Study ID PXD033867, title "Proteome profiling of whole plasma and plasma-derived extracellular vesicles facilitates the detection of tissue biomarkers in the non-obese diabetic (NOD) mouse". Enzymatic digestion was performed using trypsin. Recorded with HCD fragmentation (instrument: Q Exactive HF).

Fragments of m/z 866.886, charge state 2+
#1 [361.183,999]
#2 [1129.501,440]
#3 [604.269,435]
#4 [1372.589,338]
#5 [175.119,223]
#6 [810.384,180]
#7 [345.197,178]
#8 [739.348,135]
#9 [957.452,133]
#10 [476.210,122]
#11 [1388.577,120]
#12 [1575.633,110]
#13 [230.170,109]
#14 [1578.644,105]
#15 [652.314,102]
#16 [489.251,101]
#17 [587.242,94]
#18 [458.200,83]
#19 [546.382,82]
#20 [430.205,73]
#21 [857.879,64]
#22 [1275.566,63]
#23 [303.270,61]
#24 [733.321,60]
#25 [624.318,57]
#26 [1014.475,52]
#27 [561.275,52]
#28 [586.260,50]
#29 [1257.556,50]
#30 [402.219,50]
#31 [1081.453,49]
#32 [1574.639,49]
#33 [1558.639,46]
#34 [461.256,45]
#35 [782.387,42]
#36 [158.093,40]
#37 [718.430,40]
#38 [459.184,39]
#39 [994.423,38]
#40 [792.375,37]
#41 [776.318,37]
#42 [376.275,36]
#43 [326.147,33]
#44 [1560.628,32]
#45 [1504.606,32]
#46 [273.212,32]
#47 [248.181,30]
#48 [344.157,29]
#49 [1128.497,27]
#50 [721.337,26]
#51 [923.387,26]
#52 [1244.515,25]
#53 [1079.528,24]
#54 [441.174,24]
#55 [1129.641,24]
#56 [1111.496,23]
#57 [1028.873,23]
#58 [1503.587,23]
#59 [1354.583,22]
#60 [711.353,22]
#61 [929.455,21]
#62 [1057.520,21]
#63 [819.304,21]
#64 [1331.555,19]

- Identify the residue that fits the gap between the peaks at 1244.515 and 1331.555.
  The gap amounts to 87.040; the matching residue is serine (S) at residue mass 87.032.

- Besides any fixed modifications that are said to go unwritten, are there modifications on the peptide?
  Yes, the following: a TMT 6/10/11-plex tag on the N-terminus and deamidation on N11.

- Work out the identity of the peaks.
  {"y1 +R": 175.119, "y3 +GE": 361.183, "y4 +N(+0.98)": 476.210, "y5 +Q": 604.269, "y7 +GD": 776.318, "y8 +F": 923.387, "y9 +A": 994.423, "y10 +S": 1081.453, "y11 +Y": 1244.515, "y12 +S": 1331.555, "y13 +G": 1388.577, "b1 +(+229.16)-D": 345.197, "b2 +G": 402.219, "b3 +S": 489.251, "b4 +Y": 652.314, "b5 +S": 739.348, "b6 +A": 810.384, "b7 +F": 957.452, "b8 +G": 1014.475, "b9 +D": 1129.501, "b10 +Q": 1257.556, "b11 +N(+0.98)": 1372.589, "b13 +GE": 1558.639, "y1-NH3": 158.093, "y3-NH3": 344.157, "y4-H2O": 458.200, "y4-NH3": 459.184, "y5-H2O": 586.260, "y5-NH3": 587.242, "b5-H2O": 721.337, "b6-H2O": 792.375, "b9-H2O": 1111.496, "b11-H2O": 1354.583, "a3": 461.256, "a4": 624.318, "a5": 711.353, "a6": 782.387, "a7": 929.455, "p-H2O 2+": 857.879, "tag ion": 230.170}

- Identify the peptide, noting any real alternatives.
  (+229.16)-DGSYSAFGDQN(+0.98)GER (almost certain)

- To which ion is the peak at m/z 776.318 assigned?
  The peak at m/z 776.318 is assigned to y7, which represents the last 7 residues (GDQNGER), charge 1+.

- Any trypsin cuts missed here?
  It has none.